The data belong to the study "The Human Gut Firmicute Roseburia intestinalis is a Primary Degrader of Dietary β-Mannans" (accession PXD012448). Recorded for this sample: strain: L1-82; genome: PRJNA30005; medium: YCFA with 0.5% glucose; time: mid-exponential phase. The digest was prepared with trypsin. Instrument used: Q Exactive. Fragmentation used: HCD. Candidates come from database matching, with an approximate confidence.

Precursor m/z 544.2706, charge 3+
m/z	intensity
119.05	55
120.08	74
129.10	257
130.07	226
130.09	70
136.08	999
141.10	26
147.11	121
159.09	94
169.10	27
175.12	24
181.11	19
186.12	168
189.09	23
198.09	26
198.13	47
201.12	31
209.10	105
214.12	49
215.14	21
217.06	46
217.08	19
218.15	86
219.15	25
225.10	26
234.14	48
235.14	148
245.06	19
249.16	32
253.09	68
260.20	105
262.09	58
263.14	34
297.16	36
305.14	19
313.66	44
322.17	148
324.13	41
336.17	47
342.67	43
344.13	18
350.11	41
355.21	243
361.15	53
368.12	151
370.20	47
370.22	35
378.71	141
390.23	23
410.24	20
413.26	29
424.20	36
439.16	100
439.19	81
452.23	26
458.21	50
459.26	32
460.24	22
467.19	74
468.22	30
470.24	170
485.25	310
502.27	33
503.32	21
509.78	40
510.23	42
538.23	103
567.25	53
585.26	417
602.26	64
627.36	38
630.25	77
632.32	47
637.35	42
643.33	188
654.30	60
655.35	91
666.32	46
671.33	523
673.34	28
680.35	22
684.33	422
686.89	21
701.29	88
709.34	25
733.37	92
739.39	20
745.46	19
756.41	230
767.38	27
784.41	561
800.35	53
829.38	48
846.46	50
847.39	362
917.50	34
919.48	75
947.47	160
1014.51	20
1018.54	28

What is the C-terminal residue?
Lysine (K)

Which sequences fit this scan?
NVRDWLYVDDHAK (prob. 0.99)

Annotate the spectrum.
y1 at 147.11; y2 at 218.15; y3 at 355.21; y4 at 470.24; y5 at 585.26; y6 at 684.33; y6^2 at 342.67; y7 at 847.39; y7^2 at 424.20; y11^2 at 709.34; b2 at 214.12; b3 at 370.22; b4 at 485.25; b5 at 671.33; b5^2 at 336.17; b6 at 784.41; b7 at 947.47; y1-H2O at 129.10; y1-NH3 at 130.09; y2-NH3 at 201.12; y4-H2O at 452.23; y5-H2O at 567.25; y6-H2O at 666.32; y7-H2O at 829.38; b4-NH3 at 468.22; b5-NH3 at 654.30; b6-NH3 at 767.38; a2 at 186.12; a5 at 643.33; a6 at 756.41; a7 at 919.48; internal-HA-CO at 181.11; internal-HA at 209.10; internal-DH-CO at 225.10; internal-YV-CO at 235.14; internal-DH at 253.09; internal-YV at 263.14; internal-DHA at 324.13; internal-DDH at 368.12; internal-DDHA at 439.16; internal-RDW at 458.21; internal-VDDH at 467.19; Y immonium at 136.08; W immonium at 159.09

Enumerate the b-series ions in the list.
b2, b3, b4, b5, b6 and b7.

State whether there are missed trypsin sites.
It contains 1, located after R3.

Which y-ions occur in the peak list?
y1, y2, y3, y4, y5, y6, y7 and y11.

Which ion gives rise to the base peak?
m/z 136.08: Y immonium, the immonium ion of tyrosine.